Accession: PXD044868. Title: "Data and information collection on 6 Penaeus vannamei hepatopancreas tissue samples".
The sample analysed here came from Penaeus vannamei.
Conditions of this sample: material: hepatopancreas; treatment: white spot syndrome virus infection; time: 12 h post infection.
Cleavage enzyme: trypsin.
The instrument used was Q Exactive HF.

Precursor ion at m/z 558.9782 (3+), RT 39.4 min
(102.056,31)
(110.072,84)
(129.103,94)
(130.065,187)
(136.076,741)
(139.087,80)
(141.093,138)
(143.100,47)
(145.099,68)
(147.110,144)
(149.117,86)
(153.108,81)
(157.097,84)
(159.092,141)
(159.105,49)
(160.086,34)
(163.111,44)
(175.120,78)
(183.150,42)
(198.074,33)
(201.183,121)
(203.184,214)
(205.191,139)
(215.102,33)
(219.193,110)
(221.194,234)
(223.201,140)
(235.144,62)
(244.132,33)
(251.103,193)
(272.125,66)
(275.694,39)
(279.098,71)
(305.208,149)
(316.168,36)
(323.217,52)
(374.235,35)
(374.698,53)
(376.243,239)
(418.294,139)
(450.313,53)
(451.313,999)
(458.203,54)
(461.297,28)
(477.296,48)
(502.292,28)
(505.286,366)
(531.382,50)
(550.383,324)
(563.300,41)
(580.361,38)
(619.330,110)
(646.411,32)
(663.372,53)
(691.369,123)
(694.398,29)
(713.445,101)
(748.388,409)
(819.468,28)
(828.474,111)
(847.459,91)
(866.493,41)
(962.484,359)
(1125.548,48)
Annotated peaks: 451.313: y1 +K[iTRAQ8plex] | 550.383: y2 +V | 275.694: y2++ | 713.445: y3 +Y | 828.474: y4 +D | 376.243: b1 +[iTRAQ8plex]-A | 505.286: b2 +E | 691.369: b3 +W | 748.388: b4 +G | 847.459: b5 +V | 962.484: b6 +D | 1125.548: b7 +Y | 477.296: a2 | 663.372: a3 | 129.103: int. GV-CO | 157.097: int. GV | 215.102: int. VD | 251.103: int. DY-CO | 272.125: int. GVD | 279.098: int. DY | 458.203: int. WGVD | 102.056: imm E | 136.076: imm Y | 159.092: imm W
Matches:
1. [iTRAQ8plex]-AEWGVDYVK[iTRAQ8plex] (confidence 99%)
Modifications: an iTRAQ 8-plex tag on the N-terminus and an iTRAQ 8-plex tag on K9 | Molecular formula: C64[13C]14H119N17[15N]2O21 | Theoretical neutral mass: 1673.9238 Da | Mass error: -6.6 ppm | Intensity explained: 60% | Cleavages seen: 8 of 8 | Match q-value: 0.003 | Observed mass: 1673.913 Da